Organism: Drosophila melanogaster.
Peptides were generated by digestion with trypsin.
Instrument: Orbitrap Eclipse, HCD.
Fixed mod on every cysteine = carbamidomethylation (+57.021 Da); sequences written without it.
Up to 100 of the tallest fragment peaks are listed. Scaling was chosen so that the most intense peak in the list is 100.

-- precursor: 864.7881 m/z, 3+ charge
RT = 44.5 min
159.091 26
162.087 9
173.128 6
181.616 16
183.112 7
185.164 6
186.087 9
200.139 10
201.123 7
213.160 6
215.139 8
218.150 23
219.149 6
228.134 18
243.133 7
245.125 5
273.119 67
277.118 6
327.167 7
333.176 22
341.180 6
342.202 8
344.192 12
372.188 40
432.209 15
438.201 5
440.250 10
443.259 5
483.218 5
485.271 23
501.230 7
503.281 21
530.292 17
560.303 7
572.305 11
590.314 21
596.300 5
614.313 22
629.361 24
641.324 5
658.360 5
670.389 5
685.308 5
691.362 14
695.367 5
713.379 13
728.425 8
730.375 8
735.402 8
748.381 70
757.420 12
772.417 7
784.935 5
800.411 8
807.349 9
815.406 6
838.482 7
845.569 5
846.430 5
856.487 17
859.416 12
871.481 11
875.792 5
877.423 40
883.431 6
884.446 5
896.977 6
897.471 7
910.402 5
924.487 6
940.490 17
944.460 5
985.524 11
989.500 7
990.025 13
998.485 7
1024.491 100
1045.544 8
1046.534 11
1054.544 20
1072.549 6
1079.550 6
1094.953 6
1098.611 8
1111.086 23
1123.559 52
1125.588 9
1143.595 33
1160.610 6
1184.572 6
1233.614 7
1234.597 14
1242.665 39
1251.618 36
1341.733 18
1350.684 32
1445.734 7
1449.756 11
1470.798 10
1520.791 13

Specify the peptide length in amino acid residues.
The peptide has 26 residues.

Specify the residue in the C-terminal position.
Lysine [K].

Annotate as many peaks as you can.
m/z 218.150: y2
m/z 333.176: y3
m/z 503.281: y5
m/z 590.314: y6
m/z 691.362: y7
m/z 748.381: y8
m/z 877.423: y9
m/z 1024.491: y10
m/z 1123.559: y11
m/z 1251.618: y12
m/z 1350.684: y13
m/z 1449.756: y14
m/z 1520.791: y15
m/z 896.977: y18²⁺
m/z 940.490: y19²⁺
m/z 990.025: y20²⁺
m/z 1054.544: y21²⁺
m/z 1111.086: y22²⁺
m/z 1160.610: y23²⁺
m/z 273.119: b3
m/z 372.188: b4
m/z 485.271: b5
m/z 614.313: b6
m/z 713.379: b7
m/z 800.411: b8
m/z 944.460: b10
m/z 1143.595: b12
m/z 572.305: b12²⁺
m/z 1242.665: b13
m/z 1341.733: b14
m/z 735.402: b15²⁺
m/z 784.935: b16²⁺
m/z 1045.544: b21²⁺
m/z 200.139: y2-H2O
m/z 201.123: y2-NH3
m/z 730.375: y8-H2O
m/z 859.416: y9-H2O
m/z 1233.614: y12-H2O
m/z 1234.597: y12-NH3
m/z 596.300: b6-H2O
m/z 695.367: b7-H2O
m/z 1125.588: b12-H2O
m/z 245.125: a3
m/z 344.192: a4
m/z 772.417: a8
m/z 185.164: internal-VL-CO
m/z 186.087: internal-GQ
m/z 213.160: internal-VL
m/z 215.139: internal-LE-CO
m/z 228.134: internal-QV
m/z 243.133: internal-LE
m/z 277.118: internal-FE
m/z 342.202: internal-VLE
m/z 897.471: y18²⁺ isotope

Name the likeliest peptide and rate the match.
SGQVLEVSGSKAVVQVFEGTSGIDAK
Match confidence: 99%

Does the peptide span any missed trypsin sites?
Missed cleavages: 1; C-terminal to K11.

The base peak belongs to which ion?
The signal at m/z 1024.491 is annotated y10: the last 10 residues (FEGTSGIDAK), charge 1+.

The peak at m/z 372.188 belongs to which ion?
m/z 372.188 = b4; the first 4 residues (SGQV), charge 1+.

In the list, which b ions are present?
b3, b4, b5, b6, b7, b8, b10, b12, b13, b14, b15, b16 and b21.